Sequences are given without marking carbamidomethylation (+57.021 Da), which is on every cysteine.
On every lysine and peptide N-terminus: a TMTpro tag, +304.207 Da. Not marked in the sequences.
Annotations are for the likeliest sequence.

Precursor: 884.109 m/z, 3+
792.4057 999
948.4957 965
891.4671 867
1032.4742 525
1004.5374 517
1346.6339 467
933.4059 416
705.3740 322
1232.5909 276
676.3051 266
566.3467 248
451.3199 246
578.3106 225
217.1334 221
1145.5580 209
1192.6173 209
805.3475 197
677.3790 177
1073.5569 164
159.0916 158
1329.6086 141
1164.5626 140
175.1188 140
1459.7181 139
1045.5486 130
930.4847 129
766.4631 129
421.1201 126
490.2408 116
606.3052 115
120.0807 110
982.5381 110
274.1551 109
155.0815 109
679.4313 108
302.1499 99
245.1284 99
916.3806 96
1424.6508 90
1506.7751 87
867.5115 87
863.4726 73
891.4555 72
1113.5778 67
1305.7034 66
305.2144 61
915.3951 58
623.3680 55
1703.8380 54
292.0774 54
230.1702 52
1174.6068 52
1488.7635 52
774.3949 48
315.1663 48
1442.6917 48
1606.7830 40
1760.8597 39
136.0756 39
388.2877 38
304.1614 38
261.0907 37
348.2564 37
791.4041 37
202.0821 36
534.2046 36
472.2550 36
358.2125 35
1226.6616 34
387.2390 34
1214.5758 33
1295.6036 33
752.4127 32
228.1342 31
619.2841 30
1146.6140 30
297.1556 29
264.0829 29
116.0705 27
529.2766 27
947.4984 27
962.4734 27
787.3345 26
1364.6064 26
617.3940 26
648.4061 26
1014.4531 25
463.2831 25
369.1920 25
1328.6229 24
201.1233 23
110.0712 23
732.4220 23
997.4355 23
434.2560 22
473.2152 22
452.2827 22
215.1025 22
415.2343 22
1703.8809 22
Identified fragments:
1004.54	b6
705.37	b4
566.35	y2
451.32	y1
578.31	a3
677.38	a4
159.09	imm(W)
1164.56	b7
766.46	y4
421.12	internal CME
606.31	b3
982.54	y6
679.43	y3
1424.65	b9
867.51	y5
891.46	b5
1113.58	y7
305.21	intact tag
534.20	internal ICME
1226.66	y8
1295.60	b8
463.28	a2
434.26	b1
Assignment: EGDVWICMELMDTSLDK
Confidence: 99%
Close rivals: -
PTMs: only the fixed ones
Bond coverage: 15 of 16
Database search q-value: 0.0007
Measured neutral mass: 2649.305 Da
Residues whose order the peaks leave open: G2-D3

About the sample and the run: The material is from Rattus norvegicus. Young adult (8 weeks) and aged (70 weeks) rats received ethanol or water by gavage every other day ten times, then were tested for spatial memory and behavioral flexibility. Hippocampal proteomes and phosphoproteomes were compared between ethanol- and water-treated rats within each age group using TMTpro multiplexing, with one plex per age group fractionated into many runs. The sample: material: hippocampus; time: young adult (8 weeks old at start); tmt mix: ethanol gavage and water gavage rats; fraction: 21. Proteins were digested with trypsin. The spectra were recorded on Q Exactive HF.